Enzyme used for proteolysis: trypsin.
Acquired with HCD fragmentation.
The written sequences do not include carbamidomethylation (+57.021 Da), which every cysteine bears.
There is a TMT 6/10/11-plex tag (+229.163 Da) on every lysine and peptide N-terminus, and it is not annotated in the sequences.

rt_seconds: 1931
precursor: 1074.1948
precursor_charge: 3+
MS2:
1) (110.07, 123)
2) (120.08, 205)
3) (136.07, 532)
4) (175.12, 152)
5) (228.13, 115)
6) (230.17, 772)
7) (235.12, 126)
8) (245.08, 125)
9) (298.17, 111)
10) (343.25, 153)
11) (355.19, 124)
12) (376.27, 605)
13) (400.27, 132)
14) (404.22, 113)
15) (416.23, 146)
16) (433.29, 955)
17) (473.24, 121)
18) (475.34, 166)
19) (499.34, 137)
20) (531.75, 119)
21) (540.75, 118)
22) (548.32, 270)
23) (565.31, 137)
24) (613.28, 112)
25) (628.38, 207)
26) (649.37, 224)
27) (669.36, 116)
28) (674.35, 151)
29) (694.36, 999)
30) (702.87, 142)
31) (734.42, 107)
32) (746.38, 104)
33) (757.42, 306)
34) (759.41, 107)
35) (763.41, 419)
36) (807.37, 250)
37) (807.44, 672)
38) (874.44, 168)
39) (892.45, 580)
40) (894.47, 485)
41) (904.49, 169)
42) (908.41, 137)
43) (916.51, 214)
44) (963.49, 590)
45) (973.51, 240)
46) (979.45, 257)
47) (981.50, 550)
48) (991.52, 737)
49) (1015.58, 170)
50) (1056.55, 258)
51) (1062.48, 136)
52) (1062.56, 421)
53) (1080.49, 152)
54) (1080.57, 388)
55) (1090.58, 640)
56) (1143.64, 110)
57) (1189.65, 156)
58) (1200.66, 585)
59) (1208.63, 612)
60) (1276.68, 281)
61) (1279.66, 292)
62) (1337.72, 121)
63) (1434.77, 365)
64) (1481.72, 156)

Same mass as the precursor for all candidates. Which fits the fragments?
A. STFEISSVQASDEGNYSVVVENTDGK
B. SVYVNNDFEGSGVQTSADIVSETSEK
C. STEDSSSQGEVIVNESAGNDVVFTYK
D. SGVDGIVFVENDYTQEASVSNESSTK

A, that is, STFEISSVQASDEGNYSVVVENTDGK. Number of matched b and y ions: 19 for A, 1 for B, 1 for C and 4 for D.

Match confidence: 95%
Peaks accounted for:
* 120.08 = immonium F
* 136.07 = immonium Y
* 228.13 = int. VQ
* 230.17 = tag ion
* 245.08 = int. DE
* 376.27 = y1
* 433.29 = y2
* 548.32 = y3
* 565.31 = b3
* 649.37 = y4
* 694.36 = b4
* 746.38 = y5-NH3
* 763.41 = y5
* 807.44 = b5
* 874.44 = y6-H2O
* 892.45 = y6
* 894.47 = b6
* 963.49 = b7-H2O
* 973.51 = y7-H2O
* 981.50 = b7
* 991.52 = y7
* 1062.48 = y18-NH3++
* 1062.56 = b8-H2O
* 1080.57 = b8
* 1090.58 = y8
* 1189.65 = y9
* 1208.63 = b9
* 1276.68 = y10
* 1279.66 = b10
* 1481.72 = b12